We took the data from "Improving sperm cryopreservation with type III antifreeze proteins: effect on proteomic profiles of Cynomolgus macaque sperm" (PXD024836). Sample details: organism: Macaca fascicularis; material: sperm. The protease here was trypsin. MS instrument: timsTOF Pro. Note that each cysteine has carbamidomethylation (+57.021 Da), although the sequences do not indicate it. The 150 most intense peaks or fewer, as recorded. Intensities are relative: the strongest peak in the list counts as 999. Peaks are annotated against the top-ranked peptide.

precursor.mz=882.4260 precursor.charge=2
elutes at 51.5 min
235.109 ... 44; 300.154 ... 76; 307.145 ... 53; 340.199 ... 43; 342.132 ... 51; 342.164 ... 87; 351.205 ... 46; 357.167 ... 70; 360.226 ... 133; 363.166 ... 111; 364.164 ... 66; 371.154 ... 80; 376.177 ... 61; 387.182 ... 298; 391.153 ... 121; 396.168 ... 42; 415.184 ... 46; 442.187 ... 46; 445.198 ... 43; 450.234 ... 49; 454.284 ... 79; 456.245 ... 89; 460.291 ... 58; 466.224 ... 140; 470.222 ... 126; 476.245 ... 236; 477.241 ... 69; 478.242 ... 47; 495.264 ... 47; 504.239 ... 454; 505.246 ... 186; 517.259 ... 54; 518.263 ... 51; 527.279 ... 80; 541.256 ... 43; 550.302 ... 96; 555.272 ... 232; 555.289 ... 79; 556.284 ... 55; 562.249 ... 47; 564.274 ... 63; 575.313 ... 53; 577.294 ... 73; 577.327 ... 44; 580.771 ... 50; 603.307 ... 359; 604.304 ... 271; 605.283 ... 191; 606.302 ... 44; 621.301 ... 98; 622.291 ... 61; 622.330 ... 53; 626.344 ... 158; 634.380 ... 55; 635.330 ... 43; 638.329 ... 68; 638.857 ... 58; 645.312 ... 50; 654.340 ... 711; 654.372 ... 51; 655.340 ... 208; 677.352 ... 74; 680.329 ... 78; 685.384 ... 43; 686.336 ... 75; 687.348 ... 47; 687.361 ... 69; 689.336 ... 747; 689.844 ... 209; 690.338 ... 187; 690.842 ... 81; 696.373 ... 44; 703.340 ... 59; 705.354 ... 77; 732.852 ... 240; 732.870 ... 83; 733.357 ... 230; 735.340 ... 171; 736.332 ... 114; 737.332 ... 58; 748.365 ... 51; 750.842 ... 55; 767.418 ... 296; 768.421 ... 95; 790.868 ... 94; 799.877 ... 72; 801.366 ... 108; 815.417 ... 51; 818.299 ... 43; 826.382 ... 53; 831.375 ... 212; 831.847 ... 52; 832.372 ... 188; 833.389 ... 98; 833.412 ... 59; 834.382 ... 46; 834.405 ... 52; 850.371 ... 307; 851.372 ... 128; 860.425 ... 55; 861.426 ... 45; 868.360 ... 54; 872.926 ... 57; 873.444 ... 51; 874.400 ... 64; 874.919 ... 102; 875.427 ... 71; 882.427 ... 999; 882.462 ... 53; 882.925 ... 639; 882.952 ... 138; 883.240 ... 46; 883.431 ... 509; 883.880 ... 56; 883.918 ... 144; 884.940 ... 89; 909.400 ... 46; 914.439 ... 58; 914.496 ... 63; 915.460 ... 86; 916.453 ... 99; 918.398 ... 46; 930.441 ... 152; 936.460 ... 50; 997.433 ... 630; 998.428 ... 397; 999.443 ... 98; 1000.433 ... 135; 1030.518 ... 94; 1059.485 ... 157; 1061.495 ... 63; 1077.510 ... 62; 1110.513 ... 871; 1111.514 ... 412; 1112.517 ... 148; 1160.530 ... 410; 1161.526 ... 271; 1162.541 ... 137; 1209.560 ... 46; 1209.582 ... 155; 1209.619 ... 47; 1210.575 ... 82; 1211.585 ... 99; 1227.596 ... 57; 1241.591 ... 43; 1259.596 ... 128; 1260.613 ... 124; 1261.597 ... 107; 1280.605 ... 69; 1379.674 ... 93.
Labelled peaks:
307.145,y2 +CK
477.241,y4 +GL
564.274,y5 +S
621.301,y6 +G
735.340,y7 +N
850.371,y8 +D
997.433,y9 +F
1110.513,y10 +I
1209.582,y11 +V
605.283,y11(2+)
1280.605,y12 +A
689.336,y13(2+) +P
732.870,y14(2+) +S
300.154,b3 +ALD
387.182,b4 +S
555.272,b6 +PA
654.340,b7 +V
767.418,b8 +I
914.496,b9 +F
680.329,y13-H2O(2+)
466.224,b5-H2O
527.279,a6
626.344,a7
873.444,prec-H2O(2+)
882.427,prec(2+)
360.226,int. VIF
371.154,int. DSPA
655.340,b7 M+1
768.421,b8 M+1
851.372,y8 M+1
882.925,prec(2+) M+1
883.431,prec(2+) M+2
998.428,y9 M+1
1111.514,y10 M+1
1112.517,y10 M+2
1210.575,y11 M+1
1211.585,y11 M+2
Ranked matches:
1. ALDSPAVIFDNGSGLCK [0.99]
Mods: only the fixed ones
Chemical formula: C76H122N20O26S
Theoretical neutral mass: 1762.8560 Da
Precursor error: -10.5 ppm
Matched intensity: 48%
Specificity: one end was not made by the enzyme
Order not fixed by the main ion series: A1-D3, G14-L15, C16-K17